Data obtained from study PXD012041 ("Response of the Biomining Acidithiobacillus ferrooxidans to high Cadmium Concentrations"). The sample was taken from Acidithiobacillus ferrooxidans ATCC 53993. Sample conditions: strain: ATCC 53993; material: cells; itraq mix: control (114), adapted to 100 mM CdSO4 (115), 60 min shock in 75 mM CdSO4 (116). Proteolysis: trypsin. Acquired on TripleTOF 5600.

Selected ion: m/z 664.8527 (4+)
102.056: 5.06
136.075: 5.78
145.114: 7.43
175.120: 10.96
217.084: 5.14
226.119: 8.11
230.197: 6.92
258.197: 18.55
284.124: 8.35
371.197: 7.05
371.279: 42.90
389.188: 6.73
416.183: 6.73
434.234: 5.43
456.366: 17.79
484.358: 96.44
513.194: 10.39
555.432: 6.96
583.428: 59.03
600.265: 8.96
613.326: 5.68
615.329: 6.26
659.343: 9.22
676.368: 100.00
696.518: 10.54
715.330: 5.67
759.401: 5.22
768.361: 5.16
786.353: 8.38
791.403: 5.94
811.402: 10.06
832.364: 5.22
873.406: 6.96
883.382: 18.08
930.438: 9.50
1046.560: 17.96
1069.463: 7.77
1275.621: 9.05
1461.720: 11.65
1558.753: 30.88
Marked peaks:
imm(E): 102.056
imm(Y): 136.075
y1: 175.120
int(PQ): 226.119
a1: 230.197
b1: 258.197
int(GEP): 284.124
b2: 371.279
y3-NH3: 434.234
a3: 456.366
b3: 484.358
int(PADND): 513.194
a4: 555.432
b4: 583.428
y5-NH3: 659.343
y5: 676.368
b5: 696.518
y6: 791.403
y16^2: 930.438
y8: 1046.560
y10: 1275.621
y12: 1461.720
y13: 1558.753
Proposed sequence: (+144.10)-LLLVITDGEPADNDVRDPQYLR
Conf.: 99%
Mods: an iTRAQ 4-plex tag on the N-terminus; Error: -6.5 ppm; Explained intensity: 80%; Bonds covered: 13 of 21; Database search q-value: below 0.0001; Observed mass: 2655.382 Da